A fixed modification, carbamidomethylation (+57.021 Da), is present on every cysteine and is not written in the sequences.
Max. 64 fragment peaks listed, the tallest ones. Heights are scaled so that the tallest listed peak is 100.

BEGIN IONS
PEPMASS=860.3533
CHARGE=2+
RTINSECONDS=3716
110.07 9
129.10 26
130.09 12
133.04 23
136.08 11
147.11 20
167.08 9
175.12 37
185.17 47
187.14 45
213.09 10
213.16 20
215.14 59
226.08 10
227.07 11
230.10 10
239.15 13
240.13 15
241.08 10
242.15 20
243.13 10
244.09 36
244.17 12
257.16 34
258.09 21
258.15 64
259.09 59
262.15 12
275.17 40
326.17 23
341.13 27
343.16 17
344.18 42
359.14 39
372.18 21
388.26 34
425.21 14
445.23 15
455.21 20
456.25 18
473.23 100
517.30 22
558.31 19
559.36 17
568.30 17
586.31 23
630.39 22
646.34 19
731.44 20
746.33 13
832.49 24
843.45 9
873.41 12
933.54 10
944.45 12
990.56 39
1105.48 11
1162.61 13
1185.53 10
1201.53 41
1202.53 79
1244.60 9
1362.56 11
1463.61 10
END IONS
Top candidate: CPTCPCATFAEYSR
Conf.: firm
Runners-up: none in contention
Molecular formula: C71H106N20O24S3
Mass error: +4.0 ppm
Bond coverage: 8 of 13
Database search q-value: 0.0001
From protein: Mucin-2 (Muc5b, E9Q5I3)
Location: 298-311
Protein's organism: Mus musculus
Precursor neutral mass: 1718.692 Da
Order not shown by the fragments: C1-P2, P5-C6, T8-E11
Matched peaks: 175.12 y1; 262.15 y2; 425.21 y3; 873.41 y7; 944.45 y8; 1201.53 y10; 258.09 b2; 359.14 b3; 341.13 b3-H2O; 133.04 a1; 230.10 a2; 136.08 immonium Y

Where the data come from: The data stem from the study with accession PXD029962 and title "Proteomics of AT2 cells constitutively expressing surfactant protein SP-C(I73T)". Source organism: Mus musculus. Sample conditions: strain: C57BL/6J; material: isolated lung alveolar type 2 cells; genotype: Sftpc I73T knock-in with Emc3 deletion in AT2 cells (I73T/CreERT;Emc3 flox/flox). The digest was prepared with trypsin. Run on Q Exactive HF, fragmented with HCD.